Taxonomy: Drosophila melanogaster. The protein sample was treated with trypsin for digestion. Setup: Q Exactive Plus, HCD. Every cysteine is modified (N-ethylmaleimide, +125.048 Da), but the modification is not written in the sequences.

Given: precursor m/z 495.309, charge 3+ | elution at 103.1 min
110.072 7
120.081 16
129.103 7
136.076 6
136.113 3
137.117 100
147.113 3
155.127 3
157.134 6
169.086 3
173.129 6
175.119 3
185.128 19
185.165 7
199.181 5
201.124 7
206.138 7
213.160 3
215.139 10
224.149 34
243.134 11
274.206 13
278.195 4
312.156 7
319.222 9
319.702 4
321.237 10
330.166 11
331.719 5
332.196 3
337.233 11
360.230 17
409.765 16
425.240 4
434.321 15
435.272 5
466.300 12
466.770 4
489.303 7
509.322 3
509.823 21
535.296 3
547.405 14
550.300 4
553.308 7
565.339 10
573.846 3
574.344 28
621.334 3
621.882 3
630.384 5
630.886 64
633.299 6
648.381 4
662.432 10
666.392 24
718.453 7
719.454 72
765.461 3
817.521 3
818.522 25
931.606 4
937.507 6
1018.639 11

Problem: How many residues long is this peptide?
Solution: 13 residues long.

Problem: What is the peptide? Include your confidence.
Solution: SK[Label:13C(6)15N(2)]LESLVGDLIK[Label:13C(6)15N(2)]R[Label:13C(6)15N(4)], probability 99%

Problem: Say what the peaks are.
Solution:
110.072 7 none
120.081 16 none
129.103 7 none
136.076 6 none
136.113 3 none
137.117 100 none
147.113 3 none
155.127 3 none
157.134 6 none
169.086 3 none
173.129 6 int. SL-CO
175.119 3 none
185.128 19 y1
185.165 7 int. LV-CO
199.181 5 none
201.124 7 int. SL
206.138 7 b2-H2O
213.160 3 int. LV
215.139 10 int. LE-CO
224.149 34 b2
243.134 11 int. LE
274.206 13 y4++
278.195 4 none
312.156 7 int. LES-H2O
319.222 9 b3-H2O
319.702 4 none
321.237 10 y2
330.166 11 int. LES
331.719 5 y5++
332.196 3 none
337.233 11 b3
360.230 17 y6++
409.765 16 y7++
425.240 4 none
434.321 15 y3
435.272 5 none
466.300 12 none
466.770 4 none
489.303 7 p-H2O+++
509.322 3 none
509.823 21 y9++
535.296 3 b5-H2O
547.405 14 y4
550.300 4 none
553.308 7 b5
565.339 10 y10-H2O++
573.846 3 none
574.344 28 y10++
621.334 3 none
621.882 3 y11-H2O++
630.384 5 none
630.886 64 y11++
633.299 6 none
648.381 4 b6-H2O
662.432 10 y5
666.392 24 b6
718.453 7 none
719.454 72 y6
765.461 3 b7
817.521 3 none
818.522 25 y7
931.606 4 y8
937.507 6 b9
1018.639 11 y9